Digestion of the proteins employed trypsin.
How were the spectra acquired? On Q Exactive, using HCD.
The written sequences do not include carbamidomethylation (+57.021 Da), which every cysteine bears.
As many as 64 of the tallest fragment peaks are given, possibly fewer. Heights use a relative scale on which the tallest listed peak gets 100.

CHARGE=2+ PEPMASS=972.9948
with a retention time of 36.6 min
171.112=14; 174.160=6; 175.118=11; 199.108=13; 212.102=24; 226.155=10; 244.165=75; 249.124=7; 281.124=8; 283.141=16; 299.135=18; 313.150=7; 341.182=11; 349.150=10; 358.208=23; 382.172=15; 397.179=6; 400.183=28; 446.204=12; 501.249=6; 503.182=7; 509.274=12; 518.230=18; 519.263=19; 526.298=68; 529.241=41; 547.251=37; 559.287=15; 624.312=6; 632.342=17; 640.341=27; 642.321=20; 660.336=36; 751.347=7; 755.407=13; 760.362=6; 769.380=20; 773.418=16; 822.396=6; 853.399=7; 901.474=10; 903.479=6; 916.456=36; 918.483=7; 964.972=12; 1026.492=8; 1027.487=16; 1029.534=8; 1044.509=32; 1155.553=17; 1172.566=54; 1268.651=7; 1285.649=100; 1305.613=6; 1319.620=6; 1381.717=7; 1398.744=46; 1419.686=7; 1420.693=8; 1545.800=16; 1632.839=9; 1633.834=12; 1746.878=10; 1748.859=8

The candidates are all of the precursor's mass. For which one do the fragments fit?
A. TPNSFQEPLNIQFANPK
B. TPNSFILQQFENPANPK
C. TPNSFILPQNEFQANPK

It's B: TPNSFILQQFENPANPK. Match counts for b and y ions: 11 for A, 22 for B and 14 for C.

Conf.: very strong
Fragment ions: 171.112 -> a2; 199.108 -> b2; 212.102 -> internal-PN; 226.155 -> y2-H2O; 244.165 -> y2; 281.124 -> internal-PNS-H2O; 283.141 -> internal-NPA; 299.135 -> internal-PNS; 313.150 -> b3; 341.182 -> y3-NH3; 349.150 -> internal-NSF; 358.208 -> y3; 382.172 -> b4-H2O; 400.183 -> b4; 446.204 -> internal-PNSF; 509.274 -> y5-NH3; 526.298 -> y5; 529.241 -> b5-H2O; 547.251 -> b5; 559.287 -> internal-PNSFI; 632.342 -> a6; 640.341 -> y6; 642.321 -> b6-H2O; 660.336 -> b6; 755.407 -> b7-H2O; 769.380 -> y7; 773.418 -> b7; 901.474 -> b8; 916.456 -> y8; 1026.492 -> y9-H2O; 1027.487 -> y9-NH3; 1029.534 -> b9; 1044.509 -> y9; 1155.553 -> y10-NH3; 1172.566 -> y10; 1285.649 -> y11; 1381.717 -> y12-NH3; 1398.744 -> y12; 1419.686 -> b12; 1420.693 -> b12 13C; 1545.800 -> y13; 1632.839 -> y14; 1633.834 -> y14 13C; 1746.878 -> y15